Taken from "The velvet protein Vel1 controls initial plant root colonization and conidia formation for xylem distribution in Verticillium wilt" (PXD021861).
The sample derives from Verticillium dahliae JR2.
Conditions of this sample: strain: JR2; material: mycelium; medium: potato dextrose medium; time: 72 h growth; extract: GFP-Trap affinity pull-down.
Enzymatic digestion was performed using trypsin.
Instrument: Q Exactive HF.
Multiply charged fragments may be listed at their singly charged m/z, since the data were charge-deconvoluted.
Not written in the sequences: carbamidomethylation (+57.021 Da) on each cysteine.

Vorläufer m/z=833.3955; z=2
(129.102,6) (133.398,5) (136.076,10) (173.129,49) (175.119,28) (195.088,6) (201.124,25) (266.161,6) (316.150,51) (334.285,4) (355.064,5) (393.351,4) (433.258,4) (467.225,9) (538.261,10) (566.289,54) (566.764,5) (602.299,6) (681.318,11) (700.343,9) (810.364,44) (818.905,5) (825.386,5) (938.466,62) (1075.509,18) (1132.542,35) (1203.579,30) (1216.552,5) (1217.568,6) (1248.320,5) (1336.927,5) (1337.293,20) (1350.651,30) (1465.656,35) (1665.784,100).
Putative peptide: TVDFAGHKEDVYER [99%]
Modifications: none | Molecular formula: C73H108N20O25 | Calculated monoisotopic mass: 1664.7794 Da | Backbone bonds with an ion: 11 of 13 | Protein: Ketol-acid reductoisomerase, mitochondrial (BJF96_g7234, A0A2J8BXJ1)
Peaks accounted for: 175.119 is y1; 467.225 is y3; 566.289 is y4; 681.318 is y5; 810.364 is y6; 938.466 is y7; 1075.509 is y8; 538.261 is y8^2; 1132.542 is y9; 566.764 is y9^2; 1203.579 is y10; 602.299 is y10^2; 1350.651 is y11; 1465.656 is y12; 201.124 is b2; 316.150 is b3; 173.129 is a2; 1665.784 is prec; 195.088 is int. GH; 266.161 is int. HK; 136.076 is imm(Y)